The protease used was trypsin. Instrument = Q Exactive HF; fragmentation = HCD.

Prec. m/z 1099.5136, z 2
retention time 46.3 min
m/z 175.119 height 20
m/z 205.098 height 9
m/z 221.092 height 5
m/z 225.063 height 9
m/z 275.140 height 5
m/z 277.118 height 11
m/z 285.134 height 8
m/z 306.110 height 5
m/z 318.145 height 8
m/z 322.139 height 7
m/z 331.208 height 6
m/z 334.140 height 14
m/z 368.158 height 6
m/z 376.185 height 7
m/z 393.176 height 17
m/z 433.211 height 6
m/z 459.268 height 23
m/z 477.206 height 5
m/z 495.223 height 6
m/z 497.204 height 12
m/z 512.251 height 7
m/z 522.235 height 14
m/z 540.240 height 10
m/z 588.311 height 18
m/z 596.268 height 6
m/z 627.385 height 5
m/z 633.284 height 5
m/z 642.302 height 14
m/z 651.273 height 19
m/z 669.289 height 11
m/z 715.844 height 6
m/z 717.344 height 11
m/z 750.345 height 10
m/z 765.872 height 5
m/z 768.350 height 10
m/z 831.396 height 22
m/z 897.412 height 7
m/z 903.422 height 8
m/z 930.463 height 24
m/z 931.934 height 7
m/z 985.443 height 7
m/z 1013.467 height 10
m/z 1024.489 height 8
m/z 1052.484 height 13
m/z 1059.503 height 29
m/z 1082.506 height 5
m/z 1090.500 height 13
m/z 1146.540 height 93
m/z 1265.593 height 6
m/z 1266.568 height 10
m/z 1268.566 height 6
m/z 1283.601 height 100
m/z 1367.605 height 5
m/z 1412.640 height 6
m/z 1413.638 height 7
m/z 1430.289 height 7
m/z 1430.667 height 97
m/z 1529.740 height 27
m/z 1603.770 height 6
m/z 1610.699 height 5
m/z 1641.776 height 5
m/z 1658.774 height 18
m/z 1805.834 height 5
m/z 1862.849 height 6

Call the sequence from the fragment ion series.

Precursor record: m/z 1099.5136 | charge 2+ | neutral mass 2197.013 Da.

The y-ion series, read from the C-terminus, with a start of 19.018 (water plus a proton):
y1 175.119: +156.101 = R
y(n) 331.208: +156.089 = a gap (could be R, or G + V, in either order)
y(n) 459.268: +128.060 = Q
y(n) 588.311: +129.043 = E
y(n) 717.344: +129.033 = E
y(n) 831.396: +114.052 = N
y(n) 930.463: +99.067 = V
y(n) 1059.503: +129.040 = E
y(n) 1146.540: +87.037 = S
y(n) 1283.601: +137.061 = H
y(n) 1430.667: +147.066 = F
y(n) 1529.740: +99.073 = V
y(n) 1658.774: +129.034 = E
y(n) 1805.834: +147.060 = F
y(n) 1862.849: +57.015 = G
Difference between MH+ and the last y ion: 335.17 = an unassigned stretch

The b-ion series, read from the N-terminus, with a start of 1.007 (one proton):
b(n) 393.176: +392.169 = an unassigned stretch
b(n) 540.240: +147.064 = F
b(n) 669.289: +129.049 = E
b(n) 768.350: +99.061 = V
b(n) 1052.484: +284.134 = a gap (could be F + H, in either order)
b(n) 1268.566: +216.082 = a gap (could be D + T, or E + S, in either order)

Combined: <335.17>GFEVFHSEVNEEQ<156.089>R. These steps give only the mass of each gap.

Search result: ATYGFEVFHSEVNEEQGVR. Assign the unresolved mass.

ATY weighs 335.148, for the gap of 335.17.
GV weighs 156.090, for the gap of 156.089.
The whole peptide comes to 2197.008 Da, against 2197.013 measured.

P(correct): 0.99
Peaks accounted for:
mz,ion
1283.60,y11
1430.67,y12
1146.54,y10
1059.50,y9
1529.74,y13
930.46,y8
459.27,y4
831.40,y7
175.12,y1
651.27,b6-H2O
588.31,y5
1658.77,y14
393.18,b4
642.30,y11++
334.14,int GFE
522.24,b5-H2O
1090.50,parent-H2O++
1052.48,b9
497.20,int YGFE
277.12,int FE
717.34,y6
669.29,b6
768.35,b7
750.35,b7-H2O
1266.57,y11-NH3
540.24,b5
1013.47,y17++
205.10,int GF
285.13,int FH
318.15,b3-H2O
1024.49,a9
903.42,y15++
1413.64,y12-NH3
931.93,y16++
322.14,int TYG
897.41,b8-H2O
376.19,int FEV
512.25,a5
1412.64,y12-H2O
433.21,int GFEV
368.16,int YGF
1862.85,y16
715.84,y12++
1268.57,b11
331.21,y3
1265.59,y11-H2O
1367.61,b12
1805.83,y15
1610.70,b14
221.09,int YG
1641.78,y14-NH3